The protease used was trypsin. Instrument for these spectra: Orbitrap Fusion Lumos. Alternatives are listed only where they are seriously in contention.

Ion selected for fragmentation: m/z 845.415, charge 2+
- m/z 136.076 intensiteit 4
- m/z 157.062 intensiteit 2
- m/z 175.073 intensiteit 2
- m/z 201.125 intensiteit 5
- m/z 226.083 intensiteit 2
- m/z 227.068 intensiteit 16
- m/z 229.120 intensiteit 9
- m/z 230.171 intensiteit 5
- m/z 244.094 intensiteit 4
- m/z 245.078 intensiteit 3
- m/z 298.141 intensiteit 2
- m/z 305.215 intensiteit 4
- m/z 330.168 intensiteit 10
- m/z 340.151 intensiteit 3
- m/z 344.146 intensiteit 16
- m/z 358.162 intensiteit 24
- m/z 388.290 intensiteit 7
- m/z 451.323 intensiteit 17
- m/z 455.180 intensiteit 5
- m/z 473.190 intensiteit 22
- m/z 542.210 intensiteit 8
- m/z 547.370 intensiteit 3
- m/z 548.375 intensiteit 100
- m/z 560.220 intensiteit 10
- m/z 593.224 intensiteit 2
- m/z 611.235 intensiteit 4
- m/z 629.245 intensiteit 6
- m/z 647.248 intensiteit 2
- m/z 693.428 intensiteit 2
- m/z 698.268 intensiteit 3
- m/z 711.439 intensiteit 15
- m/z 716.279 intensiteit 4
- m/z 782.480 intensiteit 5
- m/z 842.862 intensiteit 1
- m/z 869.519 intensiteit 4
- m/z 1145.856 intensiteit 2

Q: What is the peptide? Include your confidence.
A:
1. (ac)-SDLDSSSSSAYPK(tmtpro): 0.99

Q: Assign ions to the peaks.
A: Imm-Y = 136.08, internal SS-18 = 157.06, internal SS = 175.07, internal DL-28 = 201.13, b2-18 = 227.07, internal DL = 229.12, b2 = 245.08, tag ion = 305.22, a3 = 330.17, b3-18 = 340.15, internal DLD = 344.15, b3 = 358.16, y1 = 451.32, b4-18 = 455.18, b4 = 473.19, b5-18 = 542.21, y2 = 548.38, b5 = 560.22, b6-18 = 629.25, b6 = 647.25, y3-18 = 693.43, y3 = 711.44, b7-18 = 716.28, y4 = 782.48, y5 = 869.52

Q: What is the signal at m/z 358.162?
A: At m/z 358.162 the ion is b3, which denotes the first 3 residues (SDL), charge 1+.